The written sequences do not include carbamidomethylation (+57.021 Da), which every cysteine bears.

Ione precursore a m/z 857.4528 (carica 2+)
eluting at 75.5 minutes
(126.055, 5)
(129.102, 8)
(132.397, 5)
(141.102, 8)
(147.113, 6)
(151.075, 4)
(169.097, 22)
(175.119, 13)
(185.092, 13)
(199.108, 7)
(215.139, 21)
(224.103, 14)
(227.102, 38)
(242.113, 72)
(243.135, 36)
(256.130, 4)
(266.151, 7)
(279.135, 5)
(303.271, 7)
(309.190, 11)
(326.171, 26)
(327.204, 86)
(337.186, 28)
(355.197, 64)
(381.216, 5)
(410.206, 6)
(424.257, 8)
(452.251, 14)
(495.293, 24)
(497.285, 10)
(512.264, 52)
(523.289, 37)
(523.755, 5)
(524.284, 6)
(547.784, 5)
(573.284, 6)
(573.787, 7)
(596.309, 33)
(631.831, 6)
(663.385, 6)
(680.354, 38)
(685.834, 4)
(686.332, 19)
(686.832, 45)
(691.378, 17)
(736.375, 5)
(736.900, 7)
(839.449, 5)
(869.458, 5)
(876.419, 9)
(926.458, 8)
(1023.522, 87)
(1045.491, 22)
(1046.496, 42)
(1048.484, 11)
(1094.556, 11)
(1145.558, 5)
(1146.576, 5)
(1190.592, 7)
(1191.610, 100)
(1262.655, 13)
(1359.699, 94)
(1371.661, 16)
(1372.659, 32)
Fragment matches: 175.119: y1; 497.285: y5; 1023.522: y11; 512.264: y11^2; 1094.556: y12; 547.784: y12^2; 1191.610: y13; 596.309: y13^2; 1262.655: y14; 631.831: y14^2; 1359.699: y15; 680.354: y15^2; 736.900: y16^2; 185.092: b2; 242.113: b3; 355.197: b4; 452.251: b5; 523.289: b6; 691.378: b8; 224.103: b3-H2O; 337.186: b4-H2O; 327.204: a4; 424.257: a5; 495.293: a6; 663.385: a8; 141.102: int PA-CO; 169.097: int PA; 199.108: int PT; 256.130: int GPT; 266.151: int PAP
First choice: PSGLPAPAPGPTSSPGPAR [0.99]
Modified residues: none
Formula: C75H120N22O24
Calculated mass: 1712.8846 Da
Mass error: +3.8 ppm
Bonds covered: 9 of 18
Source protein: Tetratricopeptide repeat protein 9B (TTC9B, Q8N6N2)
Residues: 103-121
Observed mass: 1712.891 Da
Order not shown by the fragments: P1-S2, P9-S14, P15-A18

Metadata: Sampled organism(s): Homo sapiens. Non-targeted proteomics of post-mortem brain tissue from Parkinson's disease patients with a GBA1 mutation, idiopathic Parkinson's disease patients and matched controls. The study asks how protein levels and pathways differ between these groups across five brain regions. Sample details: material: brain tissue; clinical group: idiopathic Parkinson's disease. The proteins underwent trypsin digestion. Note that the data were acquired on Q Exactive HF with HCD fragmentation.